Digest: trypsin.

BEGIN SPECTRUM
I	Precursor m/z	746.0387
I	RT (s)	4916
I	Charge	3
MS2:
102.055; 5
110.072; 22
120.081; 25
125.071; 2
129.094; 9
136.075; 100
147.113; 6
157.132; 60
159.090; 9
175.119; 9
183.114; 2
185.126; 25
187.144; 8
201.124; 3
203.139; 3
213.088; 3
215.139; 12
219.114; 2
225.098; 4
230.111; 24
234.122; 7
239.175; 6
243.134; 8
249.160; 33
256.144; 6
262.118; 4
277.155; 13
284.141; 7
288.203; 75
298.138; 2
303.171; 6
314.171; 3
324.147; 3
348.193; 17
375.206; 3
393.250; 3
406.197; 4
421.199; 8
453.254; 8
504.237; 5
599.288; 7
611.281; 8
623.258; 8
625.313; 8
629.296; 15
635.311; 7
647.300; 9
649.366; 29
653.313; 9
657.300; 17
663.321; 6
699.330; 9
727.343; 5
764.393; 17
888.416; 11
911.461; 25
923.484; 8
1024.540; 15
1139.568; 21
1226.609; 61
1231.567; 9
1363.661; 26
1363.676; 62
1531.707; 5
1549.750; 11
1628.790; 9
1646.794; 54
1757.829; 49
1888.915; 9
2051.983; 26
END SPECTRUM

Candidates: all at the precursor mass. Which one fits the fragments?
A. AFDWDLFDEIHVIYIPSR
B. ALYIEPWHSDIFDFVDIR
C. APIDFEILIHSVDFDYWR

B fits best. Matched b and y ions stand at 2 for A, 17 for B and 1 for C.

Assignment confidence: 0.99
Peak labels:
102.055,E immonium
110.072,H immonium
120.081,F immonium
136.075,Y immonium
157.132,a(2)
159.090,W immonium
175.119,y(1)
185.126,b(2)
215.139,int(IE-CO)
225.098,int(HS)
243.134,int(IE)
249.160,int(LY-CO)
256.144,int(PW-CO)
277.155,int(LY)
284.141,int(PW)
288.203,y(2)
324.147,int(WH)
348.193,b(3)
406.197,int(YIE)
421.199,int(PWH)
623.258,int(PWHSD)
649.366,y(5)
663.321,b(11)²⁺
764.393,y(6)
888.416,y(14)²⁺
911.461,y(7)
1024.540,y(8)
1139.568,y(9)
1226.609,y(10)
1363.661,y(11)
1531.707,y(12)-H2O
1549.750,y(12)
1628.790,y(13)-H2O
1646.794,y(13)
1757.829,y(14)-H2O
1888.915,y(15)
2051.983,y(16)